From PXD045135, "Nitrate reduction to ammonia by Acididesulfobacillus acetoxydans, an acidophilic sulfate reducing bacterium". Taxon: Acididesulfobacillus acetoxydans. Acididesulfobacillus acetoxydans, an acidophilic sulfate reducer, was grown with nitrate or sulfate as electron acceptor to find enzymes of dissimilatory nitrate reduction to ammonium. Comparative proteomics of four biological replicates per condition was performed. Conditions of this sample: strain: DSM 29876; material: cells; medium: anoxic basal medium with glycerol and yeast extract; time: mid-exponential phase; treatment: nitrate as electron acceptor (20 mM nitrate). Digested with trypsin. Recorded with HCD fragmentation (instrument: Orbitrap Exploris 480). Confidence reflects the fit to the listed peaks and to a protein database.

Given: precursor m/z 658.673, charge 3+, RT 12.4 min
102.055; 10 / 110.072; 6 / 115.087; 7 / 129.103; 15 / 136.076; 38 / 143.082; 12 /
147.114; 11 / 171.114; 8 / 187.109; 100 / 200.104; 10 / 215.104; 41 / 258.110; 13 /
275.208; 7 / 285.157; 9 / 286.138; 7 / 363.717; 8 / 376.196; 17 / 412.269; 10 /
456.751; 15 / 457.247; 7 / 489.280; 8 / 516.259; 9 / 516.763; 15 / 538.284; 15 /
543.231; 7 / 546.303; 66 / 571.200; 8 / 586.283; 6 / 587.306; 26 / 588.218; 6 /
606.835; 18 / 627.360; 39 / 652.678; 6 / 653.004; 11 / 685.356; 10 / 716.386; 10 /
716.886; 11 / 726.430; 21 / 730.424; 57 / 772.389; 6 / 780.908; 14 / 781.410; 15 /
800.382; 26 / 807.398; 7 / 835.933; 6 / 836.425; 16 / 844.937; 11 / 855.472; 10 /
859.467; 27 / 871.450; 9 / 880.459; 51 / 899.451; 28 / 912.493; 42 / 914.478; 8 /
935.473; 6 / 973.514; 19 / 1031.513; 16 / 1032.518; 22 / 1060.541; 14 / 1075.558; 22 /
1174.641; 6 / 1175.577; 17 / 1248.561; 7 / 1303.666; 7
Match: DVAQEKEVYGEVSQHKK (0.99)
Elemental formula: C85H136N24O30
Calculated mass: 1972.9854 Da
Explained intensity: 61%
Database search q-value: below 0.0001
Species: Acididesulfobacillus acetoxydans
Residues whose order the peaks leave open: D1-V2, S13-Q14
Explained peaks:
102.055; 10 <imm(E)> / 110.072; 6 <imm(H)> / 115.087; 7 <?> / 129.103; 15 <y(1)-H2O> / 136.076; 38 <imm(Y)> / 143.082; 12 <?> /
147.114; 11 <y(1)> / 171.114; 8 <int(VA)> / 187.109; 100 <a(2)> / 200.104; 10 <int(AQ)> / 215.104; 41 <b(2)> / 258.110; 13 <?> /
275.208; 7 <y(2)> / 285.157; 9 <?> / 286.138; 7 <b(3)> / 363.717; 8 <y(6)²⁺> / 376.196; 17 <?> / 412.269; 10 <y(3)> /
456.751; 15 <y(8)²⁺> / 457.247; 7 <?> / 489.280; 8 <?> / 516.259; 9 <?> / 516.763; 15 <?> / 538.284; 15 <y(9)²⁺> /
543.231; 7 <?> / 546.303; 66 <?> / 571.200; 8 <?> / 586.283; 6 <?> / 587.306; 26 <y(15)³⁺> / 588.218; 6 <?> /
606.835; 18 <?> / 627.360; 39 <y(5)> / 652.678; 6 <?> / 653.004; 11 <prec-NH3³⁺> / 685.356; 10 <?> / 716.386; 10 <y(12)²⁺> /
716.886; 11 <y(12)²⁺ 13C> / 726.430; 21 <y(6)> / 730.424; 57 <?> / 772.389; 6 <y(13)-NH3²⁺> / 780.908; 14 <y(13)²⁺> / 781.410; 15 <y(13)²⁺ 13C> /
800.382; 26 <b(7)> / 807.398; 7 <?> / 835.933; 6 <y(14)-H2O²⁺> / 836.425; 16 <y(14)-NH3²⁺> / 844.937; 11 <y(14)²⁺> / 855.472; 10 <y(7)> /
859.467; 27 <?> / 871.450; 9 <y(15)-H2O²⁺> / 880.459; 51 <y(15)²⁺> / 899.451; 28 <b(8)> / 912.493; 42 <y(8)> / 914.478; 8 <?> /
935.473; 6 <?> / 973.514; 19 <?> / 1031.513; 16 <?> / 1032.518; 22 <?> / 1060.541; 14 <?> / 1075.558; 22 <y(9)> /
1174.641; 6 <?> / 1175.577; 17 <?> / 1248.561; 7 <?> / 1303.666; 7 <y(11)>
Likely also present: AADSNEALGINSR (2+), giving b(2) 143.08, b(3) 258.11, y(3) 376.20, y(4) 489.28, y(5) 546.30, y(7) 730.42, y(8) 859.47, y(9) 973.51, y(10) 1060.54, y(11) 1175.58